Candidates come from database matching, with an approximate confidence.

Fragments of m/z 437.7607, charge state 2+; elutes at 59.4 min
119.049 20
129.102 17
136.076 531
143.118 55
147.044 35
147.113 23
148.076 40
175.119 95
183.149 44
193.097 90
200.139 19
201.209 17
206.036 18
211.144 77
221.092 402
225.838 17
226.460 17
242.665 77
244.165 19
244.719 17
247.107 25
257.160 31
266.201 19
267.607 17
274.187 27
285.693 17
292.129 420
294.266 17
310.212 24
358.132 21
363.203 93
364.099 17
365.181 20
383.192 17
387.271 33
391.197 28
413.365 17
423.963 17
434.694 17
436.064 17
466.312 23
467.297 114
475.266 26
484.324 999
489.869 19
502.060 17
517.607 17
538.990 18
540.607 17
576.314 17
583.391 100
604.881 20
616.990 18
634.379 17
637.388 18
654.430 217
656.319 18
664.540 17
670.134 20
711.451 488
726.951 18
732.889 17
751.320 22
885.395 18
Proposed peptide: YGAVPLVR - 0.99
Mods: none; Monoisotopic mass: 873.5072 Da; Precursor error: -0.4 ppm; Matched intensity: 82%; Bond coverage: 7 of 7; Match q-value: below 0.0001
Fragment matches:
mz,ion
136.076,immonium Y
175.119,y1
183.149,internal-PL-CO
193.097,a2
211.144,internal-PL
221.092,b2
242.665,y4++
257.160,y2-NH3
274.187,y2
292.129,b3
310.212,internal-VPL
363.203,a4
387.271,y3
391.197,b4
466.312,y4-H2O
467.297,y4-NH3
484.324,y4
583.391,y5
654.430,y6
711.451,y7

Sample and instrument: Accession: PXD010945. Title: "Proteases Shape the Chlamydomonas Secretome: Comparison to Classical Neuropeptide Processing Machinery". Source organism: Chlamydomonas reinhardtii. The sample: material: soluble secretome of mating gametes; extract: SDS-PAGE gel slice, tryptic digest. The enzyme used for digestion was trypsin. Acquisition instrument: Orbitrap Fusion.